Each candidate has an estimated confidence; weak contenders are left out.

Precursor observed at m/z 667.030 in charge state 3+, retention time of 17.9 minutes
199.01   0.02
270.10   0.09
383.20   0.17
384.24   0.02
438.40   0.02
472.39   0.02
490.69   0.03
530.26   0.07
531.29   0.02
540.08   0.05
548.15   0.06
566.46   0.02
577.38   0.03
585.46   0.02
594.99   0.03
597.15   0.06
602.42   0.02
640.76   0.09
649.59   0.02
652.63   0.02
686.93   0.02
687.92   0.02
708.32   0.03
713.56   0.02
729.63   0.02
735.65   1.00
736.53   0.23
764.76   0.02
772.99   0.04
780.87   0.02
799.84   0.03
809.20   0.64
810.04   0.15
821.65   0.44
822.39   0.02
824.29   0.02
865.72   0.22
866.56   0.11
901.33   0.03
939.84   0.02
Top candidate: [Formyl]-VAALFPALRPGGFQAHYR, probability 0.40
Precursor neutral mass: 1998.068 Da
Assigned peaks: [(199.01, "b2"), (270.10, "b3"), (383.20, "b4"), (384.24, "b4 isotope"), (530.26, "b5"), (531.29, "b5 isotope"), (594.99, "y10++"), (735.65, "y13++"), (809.20, "y14++"), (865.72, "y15++")]

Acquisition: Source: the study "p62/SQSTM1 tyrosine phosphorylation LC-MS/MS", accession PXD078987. Sample origin: Homo sapiens. Proteins were cut into peptides with trypsin. The spectra come from LTQ Orbitrap Elite, and fragmentation was by CID. Fragment masses are of low resolution, good to about 0.5 m/z.